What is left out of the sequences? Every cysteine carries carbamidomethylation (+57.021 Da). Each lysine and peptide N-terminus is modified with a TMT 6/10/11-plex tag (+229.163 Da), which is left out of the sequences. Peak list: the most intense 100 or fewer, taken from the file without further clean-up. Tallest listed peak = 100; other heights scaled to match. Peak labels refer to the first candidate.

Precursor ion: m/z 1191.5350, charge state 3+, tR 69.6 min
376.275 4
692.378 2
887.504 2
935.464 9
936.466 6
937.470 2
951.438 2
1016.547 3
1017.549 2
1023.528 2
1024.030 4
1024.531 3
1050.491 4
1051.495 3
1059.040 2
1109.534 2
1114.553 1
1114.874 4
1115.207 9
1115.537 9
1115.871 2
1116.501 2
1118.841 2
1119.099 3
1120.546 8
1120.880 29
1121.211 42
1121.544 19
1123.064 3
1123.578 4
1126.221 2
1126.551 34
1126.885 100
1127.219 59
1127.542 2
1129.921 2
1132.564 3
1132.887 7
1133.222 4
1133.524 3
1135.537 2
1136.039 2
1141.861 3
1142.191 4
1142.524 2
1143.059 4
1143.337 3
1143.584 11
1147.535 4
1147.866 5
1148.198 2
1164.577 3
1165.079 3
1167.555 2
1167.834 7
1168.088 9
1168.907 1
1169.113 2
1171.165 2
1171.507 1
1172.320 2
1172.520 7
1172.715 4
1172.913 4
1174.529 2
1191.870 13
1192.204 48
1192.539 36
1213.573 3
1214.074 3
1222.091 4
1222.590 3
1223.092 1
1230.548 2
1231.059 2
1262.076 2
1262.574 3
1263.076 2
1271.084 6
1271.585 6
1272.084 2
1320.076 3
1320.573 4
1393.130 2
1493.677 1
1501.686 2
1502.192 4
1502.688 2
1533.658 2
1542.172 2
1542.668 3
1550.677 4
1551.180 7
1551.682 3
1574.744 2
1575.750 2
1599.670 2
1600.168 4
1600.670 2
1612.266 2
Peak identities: 376.275 (y1+), 692.378 (y4+), 887.504 (b6+), 935.464 (y6+), 936.466 (y6+ iso1), 937.470 (y6+ iso2), 1016.547 (b7+), 1017.549 (b7+ iso1), 1023.528 (b14++), 1024.030 (b14++ iso1), 1024.531 (b14++ iso2), 1050.491 (y7+), 1051.495 (y7+ iso1), 1133.524 (y8-H3PO4+), 1574.744 (b12+), 1575.750 (b12+ iso1)
Best match: TENSLLENNSNENKS(ph)ET(ph)DNENSDK
Certainty: 85%
Modifications: phosphorylation on S15 and phosphorylation on T17
Chemical formula: C129[13C]12H231N36[15N]3O64P2
Precursor error: +0.6 ppm
Intensity explained: 8%
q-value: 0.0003
Species: Plasmodium falciparum
Observed mass: 3571.583 Da
Stretches of unproven order: T1-L6, N8-E12, N13-K14, S15-T17, N19-E20, N21-D23

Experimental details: The sample was obtained from Plasmodium falciparum 3D7. Sample conditions: strain: 3D7 DiCre PP7-HA:loxP; material: schizonts (saponin-lysed parasite pellet); medium: RPMI 1640 with Albumax II in human erythrocytes; extract: SMOAC phosphopeptide enrichment, basic reversed-phase fractionation; tmt channels: vehicle (DMSO) vs rapamycin-induced PP7 disruption, 5 each; fraction: fraction 4. The proteins were cleaved with trypsin. Mass spectrometer Orbitrap Eclipse, fragmentation CID.